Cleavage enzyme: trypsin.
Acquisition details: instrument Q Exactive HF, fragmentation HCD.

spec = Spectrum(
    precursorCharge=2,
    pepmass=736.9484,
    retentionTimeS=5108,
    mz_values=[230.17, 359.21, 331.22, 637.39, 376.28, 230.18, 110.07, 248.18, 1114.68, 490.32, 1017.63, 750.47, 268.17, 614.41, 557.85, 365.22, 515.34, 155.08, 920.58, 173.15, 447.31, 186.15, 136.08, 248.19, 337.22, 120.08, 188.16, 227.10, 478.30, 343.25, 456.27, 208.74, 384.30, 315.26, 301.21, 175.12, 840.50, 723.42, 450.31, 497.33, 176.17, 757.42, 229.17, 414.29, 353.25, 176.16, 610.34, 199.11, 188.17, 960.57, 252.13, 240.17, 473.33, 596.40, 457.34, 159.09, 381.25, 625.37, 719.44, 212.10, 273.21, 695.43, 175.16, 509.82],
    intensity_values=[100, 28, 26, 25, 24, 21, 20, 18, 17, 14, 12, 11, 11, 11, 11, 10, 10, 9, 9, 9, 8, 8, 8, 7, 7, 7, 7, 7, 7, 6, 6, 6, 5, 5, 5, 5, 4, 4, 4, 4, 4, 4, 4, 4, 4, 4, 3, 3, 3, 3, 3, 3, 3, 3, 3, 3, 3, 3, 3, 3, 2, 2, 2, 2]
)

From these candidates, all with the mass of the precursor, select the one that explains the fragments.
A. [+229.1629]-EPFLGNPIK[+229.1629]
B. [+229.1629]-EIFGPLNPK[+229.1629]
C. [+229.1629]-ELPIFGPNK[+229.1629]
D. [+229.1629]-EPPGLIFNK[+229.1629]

The answer is [+229.1629]-EPPGLIFNK[+229.1629], option D. Matched b and y ions per candidate: 6 for A, 5 for B, 5 for C and 12 for D.

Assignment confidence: 99%
Labelled peaks:
whole tag 230.17
b1 359.21
a1 331.22
y3 637.39
y1 376.28
y8 1114.68
y2 490.32
y7 1017.63
y4 750.47
int PGL 268.17
y8^2 557.85
int PPGL 365.22
y6 920.58
imm F 120.08
int PPGLI 478.30
b2 456.27
b5 723.42
b4 610.34
int PPG 252.13
int PGLI 381.25
int PPGLIF 625.37
a5 695.43